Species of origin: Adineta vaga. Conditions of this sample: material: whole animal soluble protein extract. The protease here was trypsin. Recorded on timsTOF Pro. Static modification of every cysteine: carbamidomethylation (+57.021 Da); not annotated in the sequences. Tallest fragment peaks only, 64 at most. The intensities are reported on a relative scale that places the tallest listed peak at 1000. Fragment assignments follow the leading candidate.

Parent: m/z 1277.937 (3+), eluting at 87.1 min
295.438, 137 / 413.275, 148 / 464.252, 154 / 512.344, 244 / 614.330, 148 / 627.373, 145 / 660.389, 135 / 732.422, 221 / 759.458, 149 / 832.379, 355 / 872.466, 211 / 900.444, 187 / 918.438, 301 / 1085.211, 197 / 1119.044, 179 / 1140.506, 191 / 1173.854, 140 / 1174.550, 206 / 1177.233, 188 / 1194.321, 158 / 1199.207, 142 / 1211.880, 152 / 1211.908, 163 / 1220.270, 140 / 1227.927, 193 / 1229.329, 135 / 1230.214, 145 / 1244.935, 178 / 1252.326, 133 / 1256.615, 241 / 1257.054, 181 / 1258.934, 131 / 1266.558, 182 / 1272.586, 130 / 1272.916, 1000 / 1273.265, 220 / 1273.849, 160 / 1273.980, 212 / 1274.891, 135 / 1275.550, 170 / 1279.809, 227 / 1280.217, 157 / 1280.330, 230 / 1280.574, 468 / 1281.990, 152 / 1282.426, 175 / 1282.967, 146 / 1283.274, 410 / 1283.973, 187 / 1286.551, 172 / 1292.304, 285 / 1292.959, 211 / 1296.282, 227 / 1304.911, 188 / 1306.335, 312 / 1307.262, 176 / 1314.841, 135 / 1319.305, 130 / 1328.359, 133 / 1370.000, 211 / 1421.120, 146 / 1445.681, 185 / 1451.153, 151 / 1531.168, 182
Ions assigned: 413.275 b4 | 512.344 b5 | 627.373 b6 | 732.422 y7 | 918.438 b8
Candidate peptides:
#1 TVLVVDMCPQADLSHAFLGDDEDGHDYVSQIGSLK (60%)
Observed mass: 3830.789 Da